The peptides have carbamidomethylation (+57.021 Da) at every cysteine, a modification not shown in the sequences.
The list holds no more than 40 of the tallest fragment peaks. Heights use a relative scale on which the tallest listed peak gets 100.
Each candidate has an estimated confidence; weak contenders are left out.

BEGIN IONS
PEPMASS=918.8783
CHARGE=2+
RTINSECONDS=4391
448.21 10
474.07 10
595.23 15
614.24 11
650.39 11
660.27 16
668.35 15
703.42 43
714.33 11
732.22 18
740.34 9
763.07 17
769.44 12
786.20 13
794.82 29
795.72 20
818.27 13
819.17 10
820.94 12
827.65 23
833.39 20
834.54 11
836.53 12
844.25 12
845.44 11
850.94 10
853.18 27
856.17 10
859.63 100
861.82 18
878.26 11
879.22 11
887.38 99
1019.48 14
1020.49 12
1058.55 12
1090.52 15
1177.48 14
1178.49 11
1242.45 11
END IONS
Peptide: DQDDWSAWTHM[+15.9949]KAET
Confidence: confident, 99%
Precursor error: -0.0 ppm | Bond coverage: 9 of 14 | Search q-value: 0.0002 | Protein: Enolase 1-1 (eno101, P40370) | Residues: 299-313 | Species: Schizosaccharomyces pombe | Measured neutral mass: 1835.742 Da | Residues whose order the peaks leave open: D1-D4, K12-E14
Peak assignments: y4 (448.21); y5 (595.23); y6 (732.22); y7 (833.39); y8 (1019.48); y9 (1090.52); y10 (1177.48); b4 (474.07); b5 (660.27); b7 (818.27); b10 (1242.45); b14 2+ (859.63); y6-H2O (714.33); y7 M+1 (834.54); y10 M+1 (1178.49)

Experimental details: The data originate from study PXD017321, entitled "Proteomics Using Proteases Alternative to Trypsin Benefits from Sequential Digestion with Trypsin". Sample: Schizosaccharomyces pombe OY26. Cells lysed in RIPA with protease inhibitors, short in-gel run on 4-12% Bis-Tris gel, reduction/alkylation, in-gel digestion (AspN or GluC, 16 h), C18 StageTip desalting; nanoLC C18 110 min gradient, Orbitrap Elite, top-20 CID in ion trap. Sample conditions: strain: oy26; material: whole cell lysate; extract: in-gel digest with AspN. The protein sample was treated with Asp-N for digestion. For these measurements the instrument was LTQ Orbitrap Elite and fragmentation was done by CID. Fragment m/z values are accurate only to about 0.5.